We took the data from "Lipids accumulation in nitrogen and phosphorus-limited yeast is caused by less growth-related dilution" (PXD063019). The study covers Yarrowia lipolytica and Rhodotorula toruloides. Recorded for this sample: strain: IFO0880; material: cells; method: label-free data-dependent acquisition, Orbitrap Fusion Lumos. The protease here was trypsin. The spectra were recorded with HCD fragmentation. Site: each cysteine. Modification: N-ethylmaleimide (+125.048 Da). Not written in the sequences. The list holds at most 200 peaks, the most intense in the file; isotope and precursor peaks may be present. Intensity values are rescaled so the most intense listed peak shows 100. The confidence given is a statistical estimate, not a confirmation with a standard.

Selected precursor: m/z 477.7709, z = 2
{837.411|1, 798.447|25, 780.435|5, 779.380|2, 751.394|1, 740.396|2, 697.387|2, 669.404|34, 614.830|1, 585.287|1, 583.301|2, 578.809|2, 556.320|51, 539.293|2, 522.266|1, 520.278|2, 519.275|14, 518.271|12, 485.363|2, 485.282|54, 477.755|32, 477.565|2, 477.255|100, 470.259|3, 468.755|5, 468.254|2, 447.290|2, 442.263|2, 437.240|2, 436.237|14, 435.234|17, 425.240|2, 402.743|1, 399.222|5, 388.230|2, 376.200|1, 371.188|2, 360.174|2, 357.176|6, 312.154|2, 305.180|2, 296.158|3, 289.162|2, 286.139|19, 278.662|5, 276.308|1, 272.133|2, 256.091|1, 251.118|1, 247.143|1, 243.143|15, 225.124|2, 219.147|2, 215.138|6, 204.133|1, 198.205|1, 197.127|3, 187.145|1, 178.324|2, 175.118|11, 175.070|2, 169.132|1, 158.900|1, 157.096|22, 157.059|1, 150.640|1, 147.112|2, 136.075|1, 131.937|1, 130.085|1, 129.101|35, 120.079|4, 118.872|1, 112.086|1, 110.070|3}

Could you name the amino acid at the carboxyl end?
The residue is arginine (R).

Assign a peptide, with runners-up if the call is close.
GVEIAPVNR - 0.99

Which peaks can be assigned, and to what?
112.086 [imm. R-NH3], 129.101 [a2], 157.096 [b2], 169.132 [internal PV-CO], 175.118 [y1], 197.127 [internal PV], 243.143 [y4++], 272.133 [y2-NH3], 278.662 [y5++], 286.139 [b3], 289.162 [y2], 388.230 [y3], 399.222 [b4], 442.263 [a5], 468.254 [y4-NH3], 470.259 [b5], 485.282 [y4], 539.293 [y5-NH3], 556.320 [y5], 669.404 [y6], 780.435 [b8], 798.447 [y7]

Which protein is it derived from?
RHTO0S01e11694g1_1 (RHTO0S_01e11694g, A0A061AL18, Rhodotorula toruloides), residues 254 to 262; the same sequence is also encoded elsewhere (other genes: 3).

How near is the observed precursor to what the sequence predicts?
Computed m/z 477.7720, giving -2.3 ppm error.